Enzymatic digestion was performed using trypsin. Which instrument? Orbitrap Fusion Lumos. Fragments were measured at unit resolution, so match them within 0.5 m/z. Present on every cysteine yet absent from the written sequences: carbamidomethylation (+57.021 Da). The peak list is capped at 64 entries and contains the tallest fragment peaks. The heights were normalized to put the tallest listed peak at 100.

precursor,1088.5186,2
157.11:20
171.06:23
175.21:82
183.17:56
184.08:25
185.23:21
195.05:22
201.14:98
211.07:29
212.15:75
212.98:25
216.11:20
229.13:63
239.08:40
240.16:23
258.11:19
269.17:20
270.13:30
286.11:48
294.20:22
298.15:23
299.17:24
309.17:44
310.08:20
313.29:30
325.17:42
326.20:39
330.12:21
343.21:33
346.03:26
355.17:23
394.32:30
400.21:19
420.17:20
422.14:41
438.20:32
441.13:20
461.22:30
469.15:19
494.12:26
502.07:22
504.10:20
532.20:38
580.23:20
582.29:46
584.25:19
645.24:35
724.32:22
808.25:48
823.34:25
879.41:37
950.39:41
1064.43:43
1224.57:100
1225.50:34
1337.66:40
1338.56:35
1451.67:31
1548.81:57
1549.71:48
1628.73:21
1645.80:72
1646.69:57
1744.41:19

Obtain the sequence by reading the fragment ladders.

Precursor m/z 1088.5186 at 2+ works out to 2175.023 Da neutral mass.

y ions, from the C-terminus, starting at water plus a proton (19.018):
y1 175.21: +156.19 = R
y? 461.22: +286.01 = an unread stretch
y? 532.20: +70.98 = A
y? 645.24: +113.04 = L/I
y? 808.25: +163.01 = Y
y? 879.41: +71.16 = A
y? 950.39: +70.98 = A
y? 1064.43: +114.04 = N
y? 1224.57: +160.14 = C(+57.02)
y? 1337.66: +113.09 = L/I
y? 1451.67: +114.01 = N
y? 1548.81: +97.14 = P
y? 1645.80: +96.99 = P
From: last y ion; to: whole peptide (MH+); difference: 530.23 = an unread stretch

The b-ion series, read from the N-terminus, with a start of 1.007 (one proton):
b2 229.13: +228.12 = possibly D + L/I, or E + V, or M + P, or N + N (order not shown)
b3 286.11: +56.98 = G
b4 400.21: +114.10 = N

Between the cleavages of b 400.21 and y 1645.80, by the precursor mass: 131.03 = M

These steps get as far as [228.12]GNMPPNLCNAAYLA[286.01]R, leaving the gaps open. L stands for leucine or isoleucine, which have the same mass.

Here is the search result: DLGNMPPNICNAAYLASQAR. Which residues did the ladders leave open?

228.12 = DL (calculated 228.111)
286.01 = SQA (calculated 286.128)
Whole peptide: calculated 2175.020 Da, measured 2175.023.

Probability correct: 0.99
Marked peaks:
y11	1224.57
a2	201.14
y1	175.21
y15	1645.80
b2	229.13
y15 isotope	1646.69
y14	1548.81
y14 isotope	1549.71
b3	286.11
y7	808.25
y10	1064.43
y9	950.39
y12	1337.66
y5	532.20
y8	879.41
y6	645.24
y12 isotope	1338.56
y11 isotope	1225.50
y13	1451.67
y4	461.22
b2-H2O	211.07
y15^2	823.34
y15-NH3	1628.73
y1-H2O	157.11
b4	400.21
a3	258.11